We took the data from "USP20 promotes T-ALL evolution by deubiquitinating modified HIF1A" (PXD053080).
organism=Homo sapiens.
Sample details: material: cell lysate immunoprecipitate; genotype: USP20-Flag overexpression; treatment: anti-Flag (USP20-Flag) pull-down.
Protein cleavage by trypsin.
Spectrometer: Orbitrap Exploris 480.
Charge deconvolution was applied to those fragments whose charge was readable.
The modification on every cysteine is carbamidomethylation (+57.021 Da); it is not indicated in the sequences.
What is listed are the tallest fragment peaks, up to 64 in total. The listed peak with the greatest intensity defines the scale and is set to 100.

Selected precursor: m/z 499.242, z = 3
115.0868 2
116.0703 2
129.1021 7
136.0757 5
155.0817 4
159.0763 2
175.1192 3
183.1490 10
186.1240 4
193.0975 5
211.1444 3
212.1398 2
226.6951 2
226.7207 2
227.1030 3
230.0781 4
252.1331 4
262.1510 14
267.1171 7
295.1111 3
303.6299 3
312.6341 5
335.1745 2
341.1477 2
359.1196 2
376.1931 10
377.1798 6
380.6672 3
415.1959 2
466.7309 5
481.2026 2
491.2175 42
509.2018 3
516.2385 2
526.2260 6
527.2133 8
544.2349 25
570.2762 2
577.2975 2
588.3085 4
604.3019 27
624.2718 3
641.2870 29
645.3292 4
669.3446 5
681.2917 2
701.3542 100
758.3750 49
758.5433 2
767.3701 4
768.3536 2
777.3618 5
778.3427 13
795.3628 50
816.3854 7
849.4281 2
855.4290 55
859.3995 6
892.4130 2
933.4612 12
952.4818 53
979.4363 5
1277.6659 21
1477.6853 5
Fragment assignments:
* 175.1192 = y1 +R
* 262.1510 = y2 +S
* 376.1931 = y3 +N
* 491.2175 = y4 +D
* 604.3019 = y5 +I
* 701.3542 = y6 +P
* 758.3750 = y7 +G
* 855.4290 = y8 +P
* 952.4818 = y9 +P
* 186.1240 = b2 +GK
* 415.1959 = b4 +DN
* 544.2349 = b5 +E
* 641.2870 = b6 +P
* 795.3628 = b8 +PG
* 892.4130 = b9 +P
* 526.2260 = b5-H2O
* 527.2133 = b5-NH3
* 312.6341 = b6-NH3^2
* 778.3427 = b8-NH3
* 516.2385 = a5
* 767.3701 = a8
* 155.0817 = int. PG
* 183.1490 = int. PI-CO
* 211.1444 = int. PI
* 227.1030 = int. EP
* 230.0781 = int. DN
* 252.1331 = int. PPG
* 359.1196 = int. DNE
* 577.2975 = int. PPGPID
Best hit: GKDNEPPGPIDNSR
Reliability: almost certain
Mods: none | Backbone bonds with an ion: 11 of 13 | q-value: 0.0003 | Species: Homo sapiens | Stretches of unproven order: G1-K2, D3-N4